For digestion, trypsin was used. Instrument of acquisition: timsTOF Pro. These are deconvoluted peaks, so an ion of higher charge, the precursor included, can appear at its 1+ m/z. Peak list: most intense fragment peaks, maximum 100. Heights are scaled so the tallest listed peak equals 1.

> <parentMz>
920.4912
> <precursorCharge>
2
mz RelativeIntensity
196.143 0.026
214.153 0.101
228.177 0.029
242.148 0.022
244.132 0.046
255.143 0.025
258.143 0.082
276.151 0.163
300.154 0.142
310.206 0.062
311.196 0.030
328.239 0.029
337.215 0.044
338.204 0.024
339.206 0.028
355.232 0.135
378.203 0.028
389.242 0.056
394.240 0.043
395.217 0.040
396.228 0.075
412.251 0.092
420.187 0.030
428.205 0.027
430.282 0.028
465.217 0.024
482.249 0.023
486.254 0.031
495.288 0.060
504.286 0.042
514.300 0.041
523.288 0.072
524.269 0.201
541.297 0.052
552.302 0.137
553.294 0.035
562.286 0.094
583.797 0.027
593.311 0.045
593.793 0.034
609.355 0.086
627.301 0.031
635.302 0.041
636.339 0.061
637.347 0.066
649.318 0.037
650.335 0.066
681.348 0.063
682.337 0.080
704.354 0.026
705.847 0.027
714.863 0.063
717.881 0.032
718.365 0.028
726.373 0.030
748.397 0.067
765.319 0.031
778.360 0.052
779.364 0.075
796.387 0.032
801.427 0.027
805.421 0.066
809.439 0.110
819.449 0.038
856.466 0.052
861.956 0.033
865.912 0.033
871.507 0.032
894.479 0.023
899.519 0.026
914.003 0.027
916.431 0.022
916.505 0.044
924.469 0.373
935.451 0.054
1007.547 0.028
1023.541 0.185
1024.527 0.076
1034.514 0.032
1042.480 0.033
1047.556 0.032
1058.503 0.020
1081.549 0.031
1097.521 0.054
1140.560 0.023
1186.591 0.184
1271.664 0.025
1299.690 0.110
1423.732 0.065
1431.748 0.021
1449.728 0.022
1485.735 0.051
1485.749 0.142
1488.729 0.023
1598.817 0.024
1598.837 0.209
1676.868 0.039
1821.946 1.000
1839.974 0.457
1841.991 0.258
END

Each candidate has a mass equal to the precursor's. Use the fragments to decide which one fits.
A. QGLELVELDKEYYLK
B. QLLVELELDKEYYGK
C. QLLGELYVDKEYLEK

Candidate C, QLLGELYVDKEYLEK. Per candidate, the matched b and y ions number 4 for A, 5 for B and 21 for C.

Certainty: very strong
Ion assignments:
276.151  y2
389.242  y3
552.302  y4
681.348  y5
809.439  y6
924.469  y7
1023.541  y8
1186.591  y9
593.793  y9++
1299.690  y10
650.335  y10++
714.863  y11++
1485.749  y12
1598.837  y13
856.466  y14++
242.148  b2
355.232  b3
412.251  b4
541.297  b5
916.505  b8
726.373  b12++
258.143  y2-H2O
338.204  b3-NH3
394.240  b4-H2O
523.288  b5-H2O
524.269  b5-NH3
637.347  b6-NH3
1271.664  b11-NH3
636.339  b11-NH3++
1676.868  b14-NH3
214.153  a2
1839.974  prec
300.154  int LGE